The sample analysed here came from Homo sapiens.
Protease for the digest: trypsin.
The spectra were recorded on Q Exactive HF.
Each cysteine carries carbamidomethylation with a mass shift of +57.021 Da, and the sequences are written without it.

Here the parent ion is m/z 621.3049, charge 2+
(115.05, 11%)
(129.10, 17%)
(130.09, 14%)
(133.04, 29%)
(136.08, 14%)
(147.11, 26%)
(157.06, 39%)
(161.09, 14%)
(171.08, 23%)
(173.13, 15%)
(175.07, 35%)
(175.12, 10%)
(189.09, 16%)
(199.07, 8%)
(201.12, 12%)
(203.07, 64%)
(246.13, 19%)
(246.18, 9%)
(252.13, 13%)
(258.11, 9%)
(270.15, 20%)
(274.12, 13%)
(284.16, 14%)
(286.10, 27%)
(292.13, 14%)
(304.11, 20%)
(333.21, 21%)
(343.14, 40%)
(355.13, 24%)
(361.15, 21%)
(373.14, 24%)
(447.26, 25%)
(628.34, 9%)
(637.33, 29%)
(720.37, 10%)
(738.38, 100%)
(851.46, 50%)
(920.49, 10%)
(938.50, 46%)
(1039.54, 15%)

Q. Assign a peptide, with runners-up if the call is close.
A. SDTSLTW(+3.99)NSVK, probable, 90%

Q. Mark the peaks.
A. 129.10: y(1)-H2O; 130.09: y(1)-NH3; 147.11: y(1); 161.09: internal TS-CO; 171.08: internal TS-H2O; 173.13: internal SL-CO; 175.07: a(2); 189.09: internal TS; 201.12: internal SL; 203.07: b(2); 246.18: y(2); 286.10: b(3)-H2O; 292.13: internal TW(+3.99); 304.11: b(3); 333.21: y(3); 373.14: b(4)-H2O; 447.26: y(4); 637.33: y(5); 720.37: y(6)-H2O; 738.38: y(6); 851.46: y(7); 920.49: y(8)-H2O; 938.50: y(8); 1039.54: y(9)

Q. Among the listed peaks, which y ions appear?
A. y1, y2, y3, y4, y5, y6, y7, y8 and y9.

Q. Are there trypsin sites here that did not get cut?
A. It has none.

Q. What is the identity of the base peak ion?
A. At m/z 738.38 the ion is y(6), which denotes the last 6 residues (TWNSVK), charge 1+.